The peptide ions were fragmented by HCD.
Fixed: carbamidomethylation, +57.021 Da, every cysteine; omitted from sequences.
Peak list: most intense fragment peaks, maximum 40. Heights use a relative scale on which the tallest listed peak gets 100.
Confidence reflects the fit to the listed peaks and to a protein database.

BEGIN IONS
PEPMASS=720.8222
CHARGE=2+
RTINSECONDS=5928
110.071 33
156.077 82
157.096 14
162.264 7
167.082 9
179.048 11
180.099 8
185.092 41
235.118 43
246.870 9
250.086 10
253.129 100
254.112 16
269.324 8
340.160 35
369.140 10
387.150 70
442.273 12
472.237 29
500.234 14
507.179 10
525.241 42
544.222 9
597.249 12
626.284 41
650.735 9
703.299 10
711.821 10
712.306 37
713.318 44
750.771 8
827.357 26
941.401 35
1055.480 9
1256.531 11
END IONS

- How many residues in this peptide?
  Length: 14 residues.

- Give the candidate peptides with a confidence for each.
  PSSDLNNSTGQSPH
Probability: 0.99

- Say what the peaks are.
  156.077 y1; 253.129 y2; 340.160 y3; 525.241 y5; 626.284 y6; 713.318 y7; 827.357 y8; 941.401 y9; 1256.531 y12; 185.092 b2; 387.150 b4; 500.234 b5; 235.118 y2-H2O; 167.082 b2-H2O; 254.112 b3-H2O; 369.140 b4-H2O; 597.249 b6-NH3; 157.096 a2; 472.237 a5; 711.821 precursor-H2O++; 712.306 precursor-NH3++; 110.071 Imm-H

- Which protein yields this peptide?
  MAP/microtubule affinity-regulating kinase 3 (MARK3, P27448), residues 389 to 402.

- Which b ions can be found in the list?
  b2, b4 and b5.